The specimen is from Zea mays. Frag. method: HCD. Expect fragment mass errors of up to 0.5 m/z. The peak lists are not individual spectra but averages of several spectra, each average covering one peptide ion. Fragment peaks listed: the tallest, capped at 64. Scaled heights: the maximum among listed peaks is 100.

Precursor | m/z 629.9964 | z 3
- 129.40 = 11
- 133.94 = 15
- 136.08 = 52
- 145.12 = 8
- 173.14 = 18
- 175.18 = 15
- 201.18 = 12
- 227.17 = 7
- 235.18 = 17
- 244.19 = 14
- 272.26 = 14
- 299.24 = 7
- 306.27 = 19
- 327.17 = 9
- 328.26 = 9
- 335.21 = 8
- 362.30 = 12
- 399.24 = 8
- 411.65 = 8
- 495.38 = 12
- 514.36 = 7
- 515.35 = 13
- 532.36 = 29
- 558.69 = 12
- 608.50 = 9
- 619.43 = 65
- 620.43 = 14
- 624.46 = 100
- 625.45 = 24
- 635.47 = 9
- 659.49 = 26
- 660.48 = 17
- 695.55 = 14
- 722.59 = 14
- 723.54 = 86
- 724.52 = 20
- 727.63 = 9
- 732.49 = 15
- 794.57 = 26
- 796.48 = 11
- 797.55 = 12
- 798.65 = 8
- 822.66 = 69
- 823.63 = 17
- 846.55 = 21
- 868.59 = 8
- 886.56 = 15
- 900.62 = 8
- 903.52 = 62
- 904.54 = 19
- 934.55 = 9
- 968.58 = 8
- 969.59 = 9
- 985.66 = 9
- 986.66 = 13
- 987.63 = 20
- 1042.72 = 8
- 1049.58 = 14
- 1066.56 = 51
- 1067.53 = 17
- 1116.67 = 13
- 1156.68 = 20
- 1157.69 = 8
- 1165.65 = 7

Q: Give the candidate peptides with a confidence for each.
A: RAAPVEVVYGNISPEMR (prob. 0.99)

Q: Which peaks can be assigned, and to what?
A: b6 = 624.46, b7 = 723.54, b8 = 822.66, y5 = 619.43, y8 = 903.52, immonium Y = 136.08, y9 = 1066.56, y4 = 532.36, b6 iso1 = 625.45, y7 = 846.55, b11 = 1156.68, b7 iso1 = 724.52, y2 = 306.27, y8 iso1 = 904.54, b8 iso1 = 823.63, y9 iso1 = 1067.53, y6 = 732.49, y1 = 175.18, y8-NH3 = 886.56, y5 iso1 = 620.43, a7 = 695.55, y9-NH3 = 1049.58, y4-NH3 = 515.35, b5 = 495.38, b7 2+ = 362.30, b9 = 985.66, b12 2+ = 635.47, b14 2+ = 727.63, b10 = 1042.72, b8 2+ = 411.65, b11 iso1 = 1157.69, b3 = 299.24, y4-H2O = 514.36, y10 = 1165.65

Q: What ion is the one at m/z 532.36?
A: m/z 532.36 is y4: the last 4 residues (PEMR), charge 1+.

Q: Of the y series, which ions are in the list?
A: y1, y2, y4, y5, y6, y7, y8, y9 and y10.